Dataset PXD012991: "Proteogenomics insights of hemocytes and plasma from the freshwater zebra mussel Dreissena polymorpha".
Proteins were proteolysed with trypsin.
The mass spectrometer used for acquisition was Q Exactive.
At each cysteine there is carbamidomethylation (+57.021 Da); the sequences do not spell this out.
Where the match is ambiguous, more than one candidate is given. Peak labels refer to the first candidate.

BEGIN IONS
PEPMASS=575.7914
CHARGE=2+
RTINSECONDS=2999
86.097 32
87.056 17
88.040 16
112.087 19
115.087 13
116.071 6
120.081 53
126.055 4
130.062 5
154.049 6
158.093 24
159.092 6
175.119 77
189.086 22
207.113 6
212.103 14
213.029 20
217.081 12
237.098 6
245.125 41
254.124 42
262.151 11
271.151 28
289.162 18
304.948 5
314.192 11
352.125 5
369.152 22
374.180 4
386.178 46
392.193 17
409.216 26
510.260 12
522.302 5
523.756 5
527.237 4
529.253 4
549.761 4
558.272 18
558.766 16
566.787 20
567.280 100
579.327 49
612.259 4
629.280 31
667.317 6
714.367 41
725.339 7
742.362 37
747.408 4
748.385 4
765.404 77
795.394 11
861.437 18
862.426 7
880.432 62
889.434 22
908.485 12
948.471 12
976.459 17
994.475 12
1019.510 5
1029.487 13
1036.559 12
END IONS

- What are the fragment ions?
  86.097 → imm(L/I)
87.056 → a_1
88.040 → imm(D)
112.087 → imm(R-NH3)
120.081 → imm(F)
158.093 → y_1-NH3
159.092 → imm(W)
175.119 → y_1
245.125 → y_2-NH3
254.124 → b_2-NH3
262.151 → y_2
271.151 → b_2
369.152 → b_3-NH3
386.178 → b_3
392.193 → y_3-NH3
409.216 → y_3
510.260 → y_8-NH3++
522.302 → y_4
566.787 → prec-H2O++
567.280 → prec-NH3++
579.327 → y_5
629.280 → b_5
714.367 → a_6
725.339 → b_6-NH3
742.362 → b_6
765.404 → y_6
861.437 → a_7
862.426 → y_7-H2O
880.432 → y_7
889.434 → b_7
948.471 → a_8
976.459 → b_8
1019.510 → y_8-NH3

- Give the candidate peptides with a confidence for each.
  NRDWGIFSR
Assignment confidence: very high, 99%
Not ruled out: nothing close